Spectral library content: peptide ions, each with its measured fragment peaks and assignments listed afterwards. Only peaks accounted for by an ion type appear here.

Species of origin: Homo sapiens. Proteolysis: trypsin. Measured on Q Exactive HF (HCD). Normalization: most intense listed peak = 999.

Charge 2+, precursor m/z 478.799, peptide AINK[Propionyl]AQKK
772.47,556 <y6>
755.44,120 <y6-NH3>
682.39,12 <b6>
658.43,142 <y5>
554.33,21 <b5>
498.27,51 <int(NK[Propionyl]AQ)>
483.29,40 <b4>
474.30,195 <y4>
443.28,127 <y7++>
434.77,15 <y7-NH3++>
403.27,51 <y3>
386.74,295 <y6++>
386.24,29 <y3-NH3>
385.26,27 <y3-H2O>
384.22,19 <int(K[Propionyl]AQ)>
378.23,46 <y6-NH3++>
370.21,54 <int(NK[Propionyl]A)>
329.72,24 <y5++>
328.20,21 <int(AQK)>
299.17,139 <b3>
275.21,80 <y2>
257.20,26 <y2-H2O>
257.16,21 <int(QK)>
256.16,16 <int(K[Propionyl]A)>
228.13,14 <int(IN)>
200.10,24 <int(AQ)>
185.13,230 <b2>
157.13,999 <a2>
147.11,127 <y1>
130.09,59 <y1-NH3>
129.10,146 <y1-H2O>
101.11,11 <imm K>
101.07,13 <imm Q>
87.06,37 <imm N>
86.10,381 <imm L/I>
84.08,150 <imm K-NH3>
Certainty: 90%